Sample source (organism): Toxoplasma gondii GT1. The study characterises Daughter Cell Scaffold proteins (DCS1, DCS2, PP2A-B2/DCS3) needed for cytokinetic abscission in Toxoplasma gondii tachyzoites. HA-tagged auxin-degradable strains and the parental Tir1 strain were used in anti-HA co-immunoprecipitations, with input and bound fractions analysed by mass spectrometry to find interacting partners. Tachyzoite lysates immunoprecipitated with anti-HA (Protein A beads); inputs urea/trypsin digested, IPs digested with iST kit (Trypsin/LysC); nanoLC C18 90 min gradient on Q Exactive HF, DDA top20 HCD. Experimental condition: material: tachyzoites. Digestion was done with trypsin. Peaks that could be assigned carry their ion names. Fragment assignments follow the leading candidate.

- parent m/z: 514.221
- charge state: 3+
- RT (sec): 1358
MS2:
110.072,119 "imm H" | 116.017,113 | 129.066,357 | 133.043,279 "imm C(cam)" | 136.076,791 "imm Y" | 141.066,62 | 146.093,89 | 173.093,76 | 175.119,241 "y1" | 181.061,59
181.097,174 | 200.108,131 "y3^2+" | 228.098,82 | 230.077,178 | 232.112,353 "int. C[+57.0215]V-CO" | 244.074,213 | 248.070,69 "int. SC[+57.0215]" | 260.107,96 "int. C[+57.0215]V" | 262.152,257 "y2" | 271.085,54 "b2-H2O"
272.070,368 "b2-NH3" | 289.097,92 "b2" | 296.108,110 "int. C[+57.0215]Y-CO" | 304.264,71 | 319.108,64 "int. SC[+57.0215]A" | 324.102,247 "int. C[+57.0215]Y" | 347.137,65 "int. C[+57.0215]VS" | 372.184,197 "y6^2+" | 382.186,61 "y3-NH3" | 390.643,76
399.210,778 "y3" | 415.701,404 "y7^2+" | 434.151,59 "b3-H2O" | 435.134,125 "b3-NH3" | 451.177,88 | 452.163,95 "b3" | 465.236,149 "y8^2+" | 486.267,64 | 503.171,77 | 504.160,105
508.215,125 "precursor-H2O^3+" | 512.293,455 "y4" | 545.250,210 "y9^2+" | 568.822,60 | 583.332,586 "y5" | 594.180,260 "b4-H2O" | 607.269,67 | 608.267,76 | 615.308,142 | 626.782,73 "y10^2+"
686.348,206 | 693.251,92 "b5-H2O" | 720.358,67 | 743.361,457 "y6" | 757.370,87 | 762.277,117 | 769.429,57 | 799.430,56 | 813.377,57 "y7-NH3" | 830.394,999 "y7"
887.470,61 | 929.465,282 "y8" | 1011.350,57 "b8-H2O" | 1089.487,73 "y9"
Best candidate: QC[+57.0215]YC[+57.0215]VSC[+57.0215]AIHSR
Reliability: 0.99
Alternative assignments: none
Mods: carbamidomethylation on C2, carbamidomethylation on C4 and carbamidomethylation on C7
Calculated monoisotopic mass: 1539.6381 Da
Intensity explained: 76%
Cleavages seen: 10 of 11
From protein: 40S ribosomal protein S26 (TGGT1_243570, A0A125YVY8)
Residues the ladder does not order: Q1-C2